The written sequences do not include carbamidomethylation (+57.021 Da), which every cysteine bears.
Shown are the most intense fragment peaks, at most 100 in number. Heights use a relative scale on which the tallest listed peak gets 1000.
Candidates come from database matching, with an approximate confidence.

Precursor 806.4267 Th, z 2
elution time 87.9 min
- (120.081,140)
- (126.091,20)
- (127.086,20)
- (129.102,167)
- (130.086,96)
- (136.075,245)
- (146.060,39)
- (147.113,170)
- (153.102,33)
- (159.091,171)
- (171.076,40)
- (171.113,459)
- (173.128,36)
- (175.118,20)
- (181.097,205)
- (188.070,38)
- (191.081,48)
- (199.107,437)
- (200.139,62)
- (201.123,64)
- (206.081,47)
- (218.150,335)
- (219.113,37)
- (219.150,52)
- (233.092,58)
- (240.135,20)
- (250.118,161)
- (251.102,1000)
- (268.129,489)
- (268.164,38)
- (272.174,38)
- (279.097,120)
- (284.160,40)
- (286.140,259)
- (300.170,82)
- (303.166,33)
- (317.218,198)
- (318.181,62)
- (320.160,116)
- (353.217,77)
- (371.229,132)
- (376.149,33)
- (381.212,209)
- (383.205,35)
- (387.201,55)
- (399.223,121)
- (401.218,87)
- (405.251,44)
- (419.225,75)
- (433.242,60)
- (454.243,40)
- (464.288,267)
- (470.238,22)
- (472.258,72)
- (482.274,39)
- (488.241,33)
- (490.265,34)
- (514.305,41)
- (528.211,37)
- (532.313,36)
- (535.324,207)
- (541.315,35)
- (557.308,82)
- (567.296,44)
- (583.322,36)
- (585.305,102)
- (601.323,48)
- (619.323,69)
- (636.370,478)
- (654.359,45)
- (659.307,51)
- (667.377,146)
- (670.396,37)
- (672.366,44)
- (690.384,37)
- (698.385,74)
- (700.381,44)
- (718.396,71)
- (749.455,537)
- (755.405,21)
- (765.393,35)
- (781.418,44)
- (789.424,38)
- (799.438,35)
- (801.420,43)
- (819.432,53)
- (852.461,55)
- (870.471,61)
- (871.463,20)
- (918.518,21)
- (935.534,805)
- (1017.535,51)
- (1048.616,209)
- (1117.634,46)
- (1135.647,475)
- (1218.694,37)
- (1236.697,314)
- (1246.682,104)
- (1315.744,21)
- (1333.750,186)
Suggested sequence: N[+0.9840]YPTSLWLTAFVAK
Reliability: probable
Precursor mass error: +2.7 ppm
Explained intensity: 78%
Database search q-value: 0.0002
From protein: Uncharacterized protein (DPMN_187128, A0A9D4DMR7)
Species: Dreissena polymorpha
Neutral mass: 1610.839 Da
Residues whose order the peaks leave open: N1-Y2
Fragment annotation:
  120.081 imm F
  129.102 y1-18
  130.086 y1-17
  136.075 imm Y
  147.113 y1
  159.091 imm W
  171.113 internal VA
  181.097 internal PT-18
  199.107 internal PT
  200.139 y2-18
  201.123 y2-17
  218.150 y2
  219.113 internal AF
  219.150 y2 13C
  251.102 a2
  268.129 internal PTS-18
  272.174 internal LW-28
  279.097 b2
  286.140 internal PTS
  300.170 internal LW
  317.218 y3
  318.181 internal AFV
  320.160 internal TAF
  376.149 b3
  383.205 internal WLT-18
  387.201 internal SLW
  399.223 internal PTSL
  401.218 internal WLT
  419.225 internal TAFV
  433.242 internal LTAF
  464.288 y4
  514.305 internal LWLT
  535.324 y5
  585.305 internal PTSLW
  636.370 y6
  659.307 b6-18
  667.377 y12^2+
  698.385 internal PTSLWL
  749.455 y7
  935.534 y8
  1048.616 y9
  1117.634 y10-18
  1135.647 y10
  1218.694 y11-18
  1236.697 y11
  1315.744 y12-18
  1333.750 y12

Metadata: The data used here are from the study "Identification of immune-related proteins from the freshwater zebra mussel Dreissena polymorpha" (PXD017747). Sample species: Dreissena polymorpha. The study looks for immune proteins of the zebra mussel Dreissena polymorpha by exposing pooled hemolymph ex vivo for 4 h to the protozoan Cryptosporidium parvum or to RNA poly I:C (a virus mimic), against unexposed controls. Hemocytes and plasma were analysed separately by label-free shotgun proteomics, with five replicates per condition and compartment. Proteolysis: trypsin. Instrument | Q Exactive HF.